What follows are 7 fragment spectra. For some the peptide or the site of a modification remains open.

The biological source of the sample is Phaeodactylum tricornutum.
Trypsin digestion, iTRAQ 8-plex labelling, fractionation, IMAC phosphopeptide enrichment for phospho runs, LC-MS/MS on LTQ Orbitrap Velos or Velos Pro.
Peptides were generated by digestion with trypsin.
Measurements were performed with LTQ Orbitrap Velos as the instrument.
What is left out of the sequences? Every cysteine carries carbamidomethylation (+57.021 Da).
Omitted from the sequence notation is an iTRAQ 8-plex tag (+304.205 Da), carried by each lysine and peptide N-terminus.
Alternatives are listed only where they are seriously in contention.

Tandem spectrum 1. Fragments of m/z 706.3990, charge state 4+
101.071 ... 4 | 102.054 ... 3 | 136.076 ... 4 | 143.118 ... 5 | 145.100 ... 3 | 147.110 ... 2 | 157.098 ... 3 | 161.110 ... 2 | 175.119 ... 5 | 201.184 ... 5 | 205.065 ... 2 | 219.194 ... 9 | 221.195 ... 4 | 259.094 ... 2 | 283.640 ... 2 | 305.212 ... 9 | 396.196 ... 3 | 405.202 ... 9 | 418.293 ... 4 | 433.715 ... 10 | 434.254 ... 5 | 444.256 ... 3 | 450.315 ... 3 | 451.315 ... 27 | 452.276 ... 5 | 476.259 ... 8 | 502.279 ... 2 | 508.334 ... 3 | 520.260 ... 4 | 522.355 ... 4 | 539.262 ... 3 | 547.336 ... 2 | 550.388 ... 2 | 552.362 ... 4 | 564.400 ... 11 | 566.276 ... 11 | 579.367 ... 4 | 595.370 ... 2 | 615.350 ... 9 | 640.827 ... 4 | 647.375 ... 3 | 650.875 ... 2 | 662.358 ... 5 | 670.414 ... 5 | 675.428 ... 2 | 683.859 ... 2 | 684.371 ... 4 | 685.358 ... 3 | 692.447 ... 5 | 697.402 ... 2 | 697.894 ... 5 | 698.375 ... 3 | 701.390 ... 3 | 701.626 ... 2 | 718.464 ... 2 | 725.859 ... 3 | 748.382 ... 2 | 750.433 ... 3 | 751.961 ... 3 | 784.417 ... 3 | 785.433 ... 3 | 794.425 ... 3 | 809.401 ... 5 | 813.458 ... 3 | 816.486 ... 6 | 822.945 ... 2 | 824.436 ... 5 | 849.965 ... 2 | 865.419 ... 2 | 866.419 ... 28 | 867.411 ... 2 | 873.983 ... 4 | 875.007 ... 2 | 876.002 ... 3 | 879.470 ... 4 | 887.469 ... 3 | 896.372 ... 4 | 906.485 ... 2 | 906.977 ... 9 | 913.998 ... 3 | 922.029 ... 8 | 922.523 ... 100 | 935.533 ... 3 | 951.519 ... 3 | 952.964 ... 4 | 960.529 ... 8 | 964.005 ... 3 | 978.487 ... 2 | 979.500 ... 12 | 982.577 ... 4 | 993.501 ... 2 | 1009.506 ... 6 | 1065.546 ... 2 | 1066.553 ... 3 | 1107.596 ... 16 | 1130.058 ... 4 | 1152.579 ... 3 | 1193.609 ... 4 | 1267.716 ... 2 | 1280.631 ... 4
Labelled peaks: 451.315 y1 +K | 564.400 y2 +I | 692.447 y3 +Q | 751.961 y10++ | 816.486 y11++ +E | 873.983 y12++ +D | 922.523 y13++ +P | 615.350 y13+++ | 434.254 b1 +E | 547.336 b2 +L | 662.358 b3 +D | 809.401 b4 +M(ox) | 866.419 b5 +G | 979.500 b6 +I | 952.964 b14++ | 1009.506 b15++ +I | 1130.058 b17++ +LQ | 675.428 y3-NH3 | 913.998 y13-NH3++ | 205.065 int M(ox)G | 101.071 imm. Q | 102.054 imm. E | 305.212 whole tag
Best candidate: ELDM(ox)GIPDEQ(deam)GRLEILQIK
Estimated confidence: 80%
Also possible: n/a

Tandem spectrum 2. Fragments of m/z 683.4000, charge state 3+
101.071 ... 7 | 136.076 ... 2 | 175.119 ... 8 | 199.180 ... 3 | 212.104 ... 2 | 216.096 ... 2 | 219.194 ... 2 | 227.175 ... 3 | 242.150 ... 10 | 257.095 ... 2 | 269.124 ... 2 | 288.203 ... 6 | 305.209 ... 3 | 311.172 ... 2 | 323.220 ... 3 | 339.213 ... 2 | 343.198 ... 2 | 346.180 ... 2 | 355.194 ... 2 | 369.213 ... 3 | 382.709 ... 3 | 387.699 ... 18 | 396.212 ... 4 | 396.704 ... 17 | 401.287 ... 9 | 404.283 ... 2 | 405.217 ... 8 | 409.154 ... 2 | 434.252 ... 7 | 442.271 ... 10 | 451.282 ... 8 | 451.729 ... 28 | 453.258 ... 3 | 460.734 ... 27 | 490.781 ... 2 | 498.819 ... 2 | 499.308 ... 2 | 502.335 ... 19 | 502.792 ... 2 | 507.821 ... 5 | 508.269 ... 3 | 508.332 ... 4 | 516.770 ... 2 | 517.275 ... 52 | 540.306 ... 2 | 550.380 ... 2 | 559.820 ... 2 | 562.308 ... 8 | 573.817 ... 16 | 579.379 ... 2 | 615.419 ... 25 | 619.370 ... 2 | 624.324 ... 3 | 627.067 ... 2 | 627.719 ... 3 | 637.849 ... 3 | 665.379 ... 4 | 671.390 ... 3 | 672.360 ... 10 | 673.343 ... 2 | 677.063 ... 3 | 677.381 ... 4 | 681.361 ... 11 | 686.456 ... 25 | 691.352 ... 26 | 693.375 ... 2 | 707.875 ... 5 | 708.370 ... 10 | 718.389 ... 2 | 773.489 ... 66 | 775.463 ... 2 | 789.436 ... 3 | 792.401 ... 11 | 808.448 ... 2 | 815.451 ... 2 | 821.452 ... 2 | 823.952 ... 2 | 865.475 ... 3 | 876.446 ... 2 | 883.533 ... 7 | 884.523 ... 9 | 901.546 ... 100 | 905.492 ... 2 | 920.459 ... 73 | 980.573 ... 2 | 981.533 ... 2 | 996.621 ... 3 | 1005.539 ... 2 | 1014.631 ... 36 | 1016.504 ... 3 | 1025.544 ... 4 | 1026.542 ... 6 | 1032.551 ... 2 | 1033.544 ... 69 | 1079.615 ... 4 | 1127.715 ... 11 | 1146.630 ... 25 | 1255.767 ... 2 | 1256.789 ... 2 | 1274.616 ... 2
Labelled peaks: 175.119 y1 +R | 288.203 y2 +L | 401.287 y3 +L | 502.335 y4 +T | 615.419 y5 +L | 686.456 y6 +A | 773.489 y7 +S | 901.546 y8 +Q | 1014.631 y9 +I | 507.821 y9++ | 1127.715 y10 +L | 1255.767 y11 +Q | 434.252 b1 +E | 562.308 b3 +GA | 691.352 b4 +E | 792.401 b5 +T | 920.459 b6 +Q | 1033.544 b7 +L | 1146.630 b8 +I | 883.533 y8-H2O | 884.523 y8-NH3 | 442.271 y8-H2O++ | 996.621 y9-H2O | 498.819 y9-H2O++ | 499.308 y9-NH3++ | 673.343 b4-H2O | 677.063 precursor-H2O+++ | 677.381 precursor-NH3+++ | 199.180 int LI-CO | 216.096 int QS | 227.175 int LI | 242.150 int QL | 343.198 int TQL | 101.071 imm. Q
Best candidate: EGAETQLIQSALTLLR via the M+1 peak
Estimated confidence: 99%
Also possible: n/a

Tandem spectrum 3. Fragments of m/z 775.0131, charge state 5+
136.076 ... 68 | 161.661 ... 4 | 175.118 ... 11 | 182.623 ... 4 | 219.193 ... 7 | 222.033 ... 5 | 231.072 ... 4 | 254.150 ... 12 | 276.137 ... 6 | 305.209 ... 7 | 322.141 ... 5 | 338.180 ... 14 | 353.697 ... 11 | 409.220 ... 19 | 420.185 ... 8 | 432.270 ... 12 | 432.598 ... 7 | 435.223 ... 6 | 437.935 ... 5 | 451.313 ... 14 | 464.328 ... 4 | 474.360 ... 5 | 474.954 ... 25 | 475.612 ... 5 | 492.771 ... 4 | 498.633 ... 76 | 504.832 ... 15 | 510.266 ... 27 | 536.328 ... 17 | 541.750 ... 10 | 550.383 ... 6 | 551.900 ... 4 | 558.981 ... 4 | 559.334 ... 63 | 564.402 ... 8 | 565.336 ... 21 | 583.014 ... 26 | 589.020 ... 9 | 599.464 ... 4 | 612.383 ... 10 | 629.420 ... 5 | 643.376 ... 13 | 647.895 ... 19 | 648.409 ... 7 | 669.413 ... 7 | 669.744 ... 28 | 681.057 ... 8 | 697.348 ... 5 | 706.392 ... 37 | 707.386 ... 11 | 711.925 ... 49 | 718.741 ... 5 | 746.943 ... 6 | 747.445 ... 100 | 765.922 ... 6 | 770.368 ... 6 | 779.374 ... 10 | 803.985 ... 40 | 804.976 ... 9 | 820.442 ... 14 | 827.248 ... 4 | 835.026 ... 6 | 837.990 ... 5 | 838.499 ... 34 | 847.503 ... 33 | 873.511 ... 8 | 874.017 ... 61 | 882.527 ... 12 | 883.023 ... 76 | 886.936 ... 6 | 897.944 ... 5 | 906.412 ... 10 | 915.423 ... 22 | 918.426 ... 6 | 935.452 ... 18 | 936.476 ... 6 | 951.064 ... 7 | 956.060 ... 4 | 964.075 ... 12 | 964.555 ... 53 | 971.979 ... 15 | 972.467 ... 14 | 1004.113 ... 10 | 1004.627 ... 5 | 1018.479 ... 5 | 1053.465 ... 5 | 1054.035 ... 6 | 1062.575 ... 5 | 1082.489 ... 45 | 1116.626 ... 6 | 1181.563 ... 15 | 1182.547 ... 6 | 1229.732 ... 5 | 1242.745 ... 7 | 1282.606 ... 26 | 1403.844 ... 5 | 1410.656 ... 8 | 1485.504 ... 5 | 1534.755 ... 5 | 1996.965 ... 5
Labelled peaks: 175.118 y1 +R | 338.180 y2 +Y | 409.220 y3 +A | 510.266 y4 +T | 706.392 y6 +PV | 353.697 y6++ | 820.442 y7 +N | 935.452 y8 +D | 1082.489 y9 +M(ox) | 541.750 y9++ | 1181.563 y10 +V | 1282.606 y11 +T | 1410.656 y12 +Q | 779.374 y13++ +F | 915.423 y17++ | 971.979 y18++ +L | 504.832 b4++ | 612.383 b6++ +SQ | 647.895 b7++ +A | 711.925 b8++ +Q | 747.445 b9++ +A | 803.985 b10++ +L | 847.503 b11++ +S | 883.023 b12++ +A | 964.555 b13++ +Y | 918.426 y8-NH3 | 770.368 y13-H2O++ | 906.412 y17-H2O++ | 838.499 b11-H2O++ | 874.017 b12-H2O++ | 956.060 b13-NH3++ | 322.141 int SAY | 435.223 int LSAY | 136.076 imm. Y | 305.209 whole tag
Best candidate: KTGLSQAQALSAYLGGSAFQTVM(ox)DNPVTAYR via the M+1 peak
Estimated confidence: 99%
Also possible: n/a

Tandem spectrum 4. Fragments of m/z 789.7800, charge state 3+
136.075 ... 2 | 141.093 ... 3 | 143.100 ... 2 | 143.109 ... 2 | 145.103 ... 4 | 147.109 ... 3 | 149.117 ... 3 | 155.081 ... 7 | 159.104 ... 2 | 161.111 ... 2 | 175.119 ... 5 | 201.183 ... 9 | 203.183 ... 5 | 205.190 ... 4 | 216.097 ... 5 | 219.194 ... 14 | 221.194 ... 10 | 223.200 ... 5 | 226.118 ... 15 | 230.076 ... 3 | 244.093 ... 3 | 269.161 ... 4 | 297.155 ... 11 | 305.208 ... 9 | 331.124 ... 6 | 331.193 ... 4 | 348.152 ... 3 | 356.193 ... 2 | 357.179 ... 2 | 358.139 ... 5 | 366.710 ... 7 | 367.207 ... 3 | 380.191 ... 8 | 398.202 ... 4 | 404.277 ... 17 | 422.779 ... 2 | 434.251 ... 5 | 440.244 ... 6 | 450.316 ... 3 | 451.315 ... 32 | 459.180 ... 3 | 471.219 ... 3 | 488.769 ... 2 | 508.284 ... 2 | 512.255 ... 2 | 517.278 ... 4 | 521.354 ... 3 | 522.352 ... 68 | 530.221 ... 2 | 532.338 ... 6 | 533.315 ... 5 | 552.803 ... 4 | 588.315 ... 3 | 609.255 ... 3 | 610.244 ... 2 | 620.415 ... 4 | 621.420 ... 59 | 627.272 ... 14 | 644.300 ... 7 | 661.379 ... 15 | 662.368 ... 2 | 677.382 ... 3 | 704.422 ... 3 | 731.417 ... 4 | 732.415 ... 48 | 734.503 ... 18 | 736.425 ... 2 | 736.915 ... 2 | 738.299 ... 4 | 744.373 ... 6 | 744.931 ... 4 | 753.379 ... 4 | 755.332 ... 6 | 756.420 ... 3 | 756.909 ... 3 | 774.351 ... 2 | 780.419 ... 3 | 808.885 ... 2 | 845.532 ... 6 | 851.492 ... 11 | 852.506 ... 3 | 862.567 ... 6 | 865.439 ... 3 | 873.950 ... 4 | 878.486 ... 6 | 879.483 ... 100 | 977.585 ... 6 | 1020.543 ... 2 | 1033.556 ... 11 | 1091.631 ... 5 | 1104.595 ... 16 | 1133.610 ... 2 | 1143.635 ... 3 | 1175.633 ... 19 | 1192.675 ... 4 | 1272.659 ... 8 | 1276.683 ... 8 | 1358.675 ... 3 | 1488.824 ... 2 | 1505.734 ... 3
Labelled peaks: 451.315 y1 +K | 522.352 y2 +A | 621.420 y3 +V | 734.503 y4 +L | 862.567 y5 +Q | 977.585 y6 +D | 1091.631 y7 +N | 1192.675 y8 +T | 1488.824 y12 | 404.277 b1 +V | 532.338 b2 +Q | 661.379 b3 +Q(deam) | 732.415 b4 +A | 879.483 b5 +F | 1033.556 b7 +PG | 1104.595 b8 +A | 1175.633 b9 +A | 1276.683 b10 +T | 1505.734 b12 +ND | 845.532 y5-NH3 | 704.422 a4 | 851.492 a5 | 155.081 int PG | 216.097 int TN | 226.118 int PGA | 230.076 int ND | 244.093 int DQ | 297.155 int PGAA | 331.124 int TND | 348.152 int Q(deam)AF | 398.202 int PGAAT | 459.180 int TNDQ | 471.219 int NDQL
Best candidate: VQQ(deam)AFPGAATNDQLVAK
Estimated confidence: 65%
Also possible: VQ(deam)QAFPGAATNDQLVAK, probability 35%
These differ only in where the modification sits.

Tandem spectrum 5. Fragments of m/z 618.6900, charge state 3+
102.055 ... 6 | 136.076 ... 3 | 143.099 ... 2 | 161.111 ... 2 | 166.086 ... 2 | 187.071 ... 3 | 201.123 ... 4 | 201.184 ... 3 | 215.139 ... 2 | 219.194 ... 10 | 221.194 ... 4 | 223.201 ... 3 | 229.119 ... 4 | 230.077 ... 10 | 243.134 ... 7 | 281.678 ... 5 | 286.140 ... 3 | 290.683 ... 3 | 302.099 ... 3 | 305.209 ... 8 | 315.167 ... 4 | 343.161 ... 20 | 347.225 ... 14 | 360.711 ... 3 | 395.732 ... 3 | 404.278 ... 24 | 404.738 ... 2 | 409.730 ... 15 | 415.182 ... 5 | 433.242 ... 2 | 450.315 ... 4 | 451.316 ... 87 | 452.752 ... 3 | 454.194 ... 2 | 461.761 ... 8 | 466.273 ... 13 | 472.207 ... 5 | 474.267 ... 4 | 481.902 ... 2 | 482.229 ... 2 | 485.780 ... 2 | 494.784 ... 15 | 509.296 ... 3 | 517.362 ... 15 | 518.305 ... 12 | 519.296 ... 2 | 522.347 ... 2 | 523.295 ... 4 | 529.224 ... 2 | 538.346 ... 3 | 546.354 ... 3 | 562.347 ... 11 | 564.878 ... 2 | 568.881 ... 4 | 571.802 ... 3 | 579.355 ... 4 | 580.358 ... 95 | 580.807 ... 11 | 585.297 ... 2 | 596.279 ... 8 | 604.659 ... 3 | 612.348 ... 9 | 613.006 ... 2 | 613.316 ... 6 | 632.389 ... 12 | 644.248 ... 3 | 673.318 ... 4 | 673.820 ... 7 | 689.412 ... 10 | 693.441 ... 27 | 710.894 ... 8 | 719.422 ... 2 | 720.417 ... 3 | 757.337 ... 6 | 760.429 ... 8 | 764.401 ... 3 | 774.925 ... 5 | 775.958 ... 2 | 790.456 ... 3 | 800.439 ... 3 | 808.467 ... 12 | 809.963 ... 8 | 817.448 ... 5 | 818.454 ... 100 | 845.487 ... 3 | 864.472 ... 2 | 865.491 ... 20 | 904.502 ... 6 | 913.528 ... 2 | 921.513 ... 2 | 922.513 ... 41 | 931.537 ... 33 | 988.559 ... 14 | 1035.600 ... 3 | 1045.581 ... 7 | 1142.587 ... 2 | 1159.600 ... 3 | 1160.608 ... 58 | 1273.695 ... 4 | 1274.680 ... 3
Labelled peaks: 451.316 y1 +K | 580.358 y2 +E | 290.683 y2++ | 693.441 y3 +L | 347.225 y3++ | 808.467 y4 +D | 404.738 y4++ | 865.491 y5 +G | 922.513 y6 +G | 461.761 y6++ | 1035.600 y7 +L | 518.305 y7++ | 404.278 b1 +V | 517.362 b2 +L | 632.389 b3 +D | 689.412 b4 +G | 818.454 b5 +E | 931.537 b6 +L | 988.559 b7 +G | 1045.581 b8 +G | 1160.608 b9 +D | 1273.695 b10 +L | 562.347 y2-H2O | 281.678 y2-H2O++ | 790.456 y4-H2O | 395.732 y4-H2O++ | 904.502 y6-H2O | 452.752 y6-H2O++ | 509.296 y7-H2O++ | 800.439 b5-H2O | 913.528 b6-H2O | 1142.587 b9-H2O | 612.348 precursor-H2O+++ | 187.071 int GE | 201.123 int LD-CO | 215.139 int EL-CO | 229.119 int LD | 230.077 int GGD | 243.134 int EL | 286.140 int LDG | 302.099 int DGE | 343.161 int LGGD | 415.182 int LDGE | 102.055 imm. E | 305.209 whole tag
Best candidate: VLDGELGGDLEK via the M+1 peak
Estimated confidence: 99%
Also possible: n/a

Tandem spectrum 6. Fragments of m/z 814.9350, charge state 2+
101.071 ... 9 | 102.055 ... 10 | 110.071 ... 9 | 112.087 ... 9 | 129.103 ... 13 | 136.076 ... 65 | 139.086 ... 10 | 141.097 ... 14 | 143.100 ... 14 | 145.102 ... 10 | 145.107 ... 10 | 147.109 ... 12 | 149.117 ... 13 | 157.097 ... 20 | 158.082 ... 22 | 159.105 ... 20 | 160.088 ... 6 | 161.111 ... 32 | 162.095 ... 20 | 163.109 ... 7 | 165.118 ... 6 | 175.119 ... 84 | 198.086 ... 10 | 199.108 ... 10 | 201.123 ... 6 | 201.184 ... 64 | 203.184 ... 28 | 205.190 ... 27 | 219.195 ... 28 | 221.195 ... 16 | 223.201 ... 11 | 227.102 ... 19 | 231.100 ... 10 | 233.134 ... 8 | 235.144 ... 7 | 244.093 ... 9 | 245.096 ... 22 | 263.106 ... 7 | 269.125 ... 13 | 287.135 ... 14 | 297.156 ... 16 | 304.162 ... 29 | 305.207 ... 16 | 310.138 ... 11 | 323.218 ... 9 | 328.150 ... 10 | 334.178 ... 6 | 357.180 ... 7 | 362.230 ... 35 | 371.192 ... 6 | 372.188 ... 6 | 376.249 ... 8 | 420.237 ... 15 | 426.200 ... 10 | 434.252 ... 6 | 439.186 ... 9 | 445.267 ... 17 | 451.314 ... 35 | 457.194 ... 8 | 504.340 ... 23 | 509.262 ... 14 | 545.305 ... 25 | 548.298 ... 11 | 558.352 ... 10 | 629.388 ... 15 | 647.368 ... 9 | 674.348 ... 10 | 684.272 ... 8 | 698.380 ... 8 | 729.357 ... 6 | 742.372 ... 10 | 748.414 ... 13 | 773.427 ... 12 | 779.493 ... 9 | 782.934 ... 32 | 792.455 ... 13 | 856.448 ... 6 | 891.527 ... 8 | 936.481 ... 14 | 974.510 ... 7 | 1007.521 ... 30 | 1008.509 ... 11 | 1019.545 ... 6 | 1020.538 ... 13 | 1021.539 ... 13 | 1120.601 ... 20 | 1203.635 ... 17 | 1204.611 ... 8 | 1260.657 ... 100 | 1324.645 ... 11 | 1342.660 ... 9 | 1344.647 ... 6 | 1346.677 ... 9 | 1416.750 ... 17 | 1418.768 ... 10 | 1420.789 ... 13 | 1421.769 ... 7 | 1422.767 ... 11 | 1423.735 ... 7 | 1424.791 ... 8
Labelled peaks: 175.119 y1 +R | 304.162 y2 +Q(deam) | 545.305 y4 +QI | 674.348 y5 +E | 936.481 y7 +YV | 1007.521 y8 +A | 1120.601 y9 +I | 856.448 b5 | 287.135 y2-NH3 | 1203.635 y10-CH4SO | 558.352 b3-CH4SO | 792.455 b5-CH4SO | 891.527 b6-CH4SO | 782.934 precursor-CH4SO++ | 334.178 int AYV | 357.180 int VEQ | 371.192 int EQI | 101.071 imm. Q | 102.055 imm. E | 112.087 imm. R-NH3 | 136.076 imm. Y
Best candidate: GM(ox)IAYVEQIQ(deam)R
Estimated confidence: 99%
Also possible: n/a

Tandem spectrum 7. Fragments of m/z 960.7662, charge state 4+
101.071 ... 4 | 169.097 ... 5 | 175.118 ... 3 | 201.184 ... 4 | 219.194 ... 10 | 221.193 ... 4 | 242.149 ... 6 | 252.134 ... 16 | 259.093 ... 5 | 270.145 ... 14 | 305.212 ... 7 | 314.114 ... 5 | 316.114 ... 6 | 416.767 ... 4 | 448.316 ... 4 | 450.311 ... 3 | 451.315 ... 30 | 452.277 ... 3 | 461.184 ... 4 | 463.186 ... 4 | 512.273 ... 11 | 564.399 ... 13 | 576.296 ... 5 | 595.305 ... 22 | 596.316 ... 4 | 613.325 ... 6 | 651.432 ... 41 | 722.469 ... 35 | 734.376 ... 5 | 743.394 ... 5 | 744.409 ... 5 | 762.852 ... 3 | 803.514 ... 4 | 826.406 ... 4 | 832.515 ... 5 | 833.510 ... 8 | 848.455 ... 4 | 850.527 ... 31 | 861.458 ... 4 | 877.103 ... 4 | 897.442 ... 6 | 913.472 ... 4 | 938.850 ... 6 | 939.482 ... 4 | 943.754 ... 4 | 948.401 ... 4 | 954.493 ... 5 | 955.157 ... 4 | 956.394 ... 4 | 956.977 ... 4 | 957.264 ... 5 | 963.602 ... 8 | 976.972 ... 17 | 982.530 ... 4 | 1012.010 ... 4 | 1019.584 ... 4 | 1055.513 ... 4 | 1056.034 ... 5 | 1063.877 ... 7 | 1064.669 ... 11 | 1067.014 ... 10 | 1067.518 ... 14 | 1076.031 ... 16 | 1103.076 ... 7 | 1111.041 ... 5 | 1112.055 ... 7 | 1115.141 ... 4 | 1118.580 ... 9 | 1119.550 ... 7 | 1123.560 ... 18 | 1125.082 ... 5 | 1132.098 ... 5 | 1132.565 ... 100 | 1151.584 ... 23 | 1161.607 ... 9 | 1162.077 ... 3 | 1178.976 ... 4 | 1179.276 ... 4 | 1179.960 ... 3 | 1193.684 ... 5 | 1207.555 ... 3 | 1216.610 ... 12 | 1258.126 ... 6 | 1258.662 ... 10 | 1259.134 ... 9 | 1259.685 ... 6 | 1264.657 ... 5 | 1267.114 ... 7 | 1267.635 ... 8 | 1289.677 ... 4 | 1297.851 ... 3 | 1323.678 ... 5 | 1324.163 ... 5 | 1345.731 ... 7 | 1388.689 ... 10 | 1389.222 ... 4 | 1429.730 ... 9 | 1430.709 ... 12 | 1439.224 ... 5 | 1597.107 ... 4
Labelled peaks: 451.315 y1 +K | 564.399 y2 +L | 651.432 y3 +S | 722.469 y4 +A | 850.527 y5 +Q | 963.602 y6 +I | 1064.669 y7 +T | 1193.684 y8 +E | 452.277 b1 +F | 743.394 b3 +YQ | 976.972 b15++ | 1076.031 b17++ +PT | 1132.565 b18++ +I | 1216.610 b20++ +PA | 1267.114 b21++ +T | 1323.678 b22++ +L | 832.515 y5-H2O | 833.510 y5-NH3 | 416.767 y5-H2O++ | 1067.014 b17-H2O++ | 1067.518 b17-NH3++ | 1123.560 b18-H2O++ | 1258.126 b21-H2O++ | 1429.730 b24-H2O++ | 169.097 int PA | 242.149 int IQ | 252.134 int PAT-H2O | 270.145 int PAT | 512.273 int PATLE | 101.071 imm. Q | 305.212 whole tag
Best candidate: FYQPTSWLSAGHGSEPTIPATLETIQASLK via the M+1 peak
Estimated confidence: 99%
Also possible: n/a